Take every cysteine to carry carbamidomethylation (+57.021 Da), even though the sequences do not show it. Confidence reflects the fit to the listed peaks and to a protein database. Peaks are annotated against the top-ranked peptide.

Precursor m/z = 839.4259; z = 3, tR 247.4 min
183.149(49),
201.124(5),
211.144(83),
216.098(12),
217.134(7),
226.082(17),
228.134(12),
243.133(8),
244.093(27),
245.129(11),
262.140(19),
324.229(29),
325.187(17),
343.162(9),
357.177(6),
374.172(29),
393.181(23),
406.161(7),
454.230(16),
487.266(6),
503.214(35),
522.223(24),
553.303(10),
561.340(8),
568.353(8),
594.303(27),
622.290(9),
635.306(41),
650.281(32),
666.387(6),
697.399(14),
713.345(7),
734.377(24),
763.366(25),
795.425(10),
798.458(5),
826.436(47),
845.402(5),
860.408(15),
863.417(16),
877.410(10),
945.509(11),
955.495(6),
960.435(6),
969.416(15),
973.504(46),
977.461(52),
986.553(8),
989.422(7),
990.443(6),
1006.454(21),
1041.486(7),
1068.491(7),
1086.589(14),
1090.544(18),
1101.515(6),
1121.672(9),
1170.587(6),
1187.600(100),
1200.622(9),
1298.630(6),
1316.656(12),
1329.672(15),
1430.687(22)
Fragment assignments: 1187.600 is y10 | 211.144 is b2 | 977.461 is y8 | 183.149 is a2 | 826.436 is b7 | 973.504 is b8 | 635.306 is y5 | 503.214 is internal PFEE | 650.281 is internal PFEEF | 324.229 is b3 | 374.172 is internal PFE | 244.093 is internal NE | 594.303 is y10²⁺ | 763.366 is internal PFEEFI | 734.377 is y6 | 522.223 is y4 | 393.181 is y3 | 1430.687 is y12 | 262.140 is y2 | 1090.544 is y9 | 226.082 is internal NE-H2O | 325.187 is internal PLN | 863.417 is y7 | 454.230 is internal INEP | 1329.672 is b11 | 1086.589 is b9 | 697.399 is b6 | 228.134 is internal IN | 216.098 is internal NE-CO | 945.509 is a8 | 245.129 is internal PF | 343.162 is internal NEV | 1200.622 is b10 | 568.353 is b5 | 243.133 is internal LE | 217.134 is internal PF-CO | 406.161 is internal FEE | 1298.630 is y11-H2O | 666.387 is internal PLNEVL | 960.435 is y8-NH3 | 357.177 is internal INE | 955.495 is b8-H2O | 845.402 is y7-H2O
Best hit: PLIPFEEFINEPLNEVLEMDK - 99%
Mods: none
Theoretical neutral mass: 2515.2556 Da
Mass error: +0.1 ppm
Taxon: Homo sapiens
Residues whose order the peaks leave open: P1-L2, P4-F5, D20-K21

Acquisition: Sample from Homo sapiens. Sample details: material: high-grade serous ovarian tumour tissue; clinical group: high-grade serous ovarian cancer. The proteins underwent trypsin digestion. Fragment ions were generated by HCD.